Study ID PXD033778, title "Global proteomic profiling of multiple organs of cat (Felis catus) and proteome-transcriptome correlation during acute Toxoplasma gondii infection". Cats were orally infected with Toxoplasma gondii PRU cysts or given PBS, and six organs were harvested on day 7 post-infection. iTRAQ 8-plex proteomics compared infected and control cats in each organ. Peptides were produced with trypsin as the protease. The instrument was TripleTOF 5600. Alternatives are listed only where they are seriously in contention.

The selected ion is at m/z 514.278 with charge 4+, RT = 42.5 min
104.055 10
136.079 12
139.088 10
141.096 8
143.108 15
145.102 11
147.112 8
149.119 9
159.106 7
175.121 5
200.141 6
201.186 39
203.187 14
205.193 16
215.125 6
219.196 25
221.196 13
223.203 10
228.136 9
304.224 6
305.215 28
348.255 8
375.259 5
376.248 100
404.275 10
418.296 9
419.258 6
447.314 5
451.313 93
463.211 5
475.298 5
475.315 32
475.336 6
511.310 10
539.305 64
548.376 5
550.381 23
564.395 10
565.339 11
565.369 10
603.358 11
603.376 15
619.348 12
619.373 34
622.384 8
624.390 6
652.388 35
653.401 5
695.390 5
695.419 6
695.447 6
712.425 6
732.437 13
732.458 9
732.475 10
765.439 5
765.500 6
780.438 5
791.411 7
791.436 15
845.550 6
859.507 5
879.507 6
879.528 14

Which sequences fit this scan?
(itraq8)-AVQMGMSSVFFNK(itraq8) [confident, 99%]

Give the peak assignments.
451.31 y1
565.37 y2
712.43 y3
859.51 y4
376.25 b1
475.32 b2
603.38 b3
791.44 b5
695.39 y3-NH3
348.26 a1
104.06 immonium M

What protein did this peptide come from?
10-formyltetrahydrofolate dehydrogenase (ALDH1L1, A0ABI7XFW3), residues 691 to 703.

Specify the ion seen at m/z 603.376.
The peak at m/z 603.376 is assigned to b3, which represents the first 3 residues (AVQ), charge 1+.

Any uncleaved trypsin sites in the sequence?
Count: 0.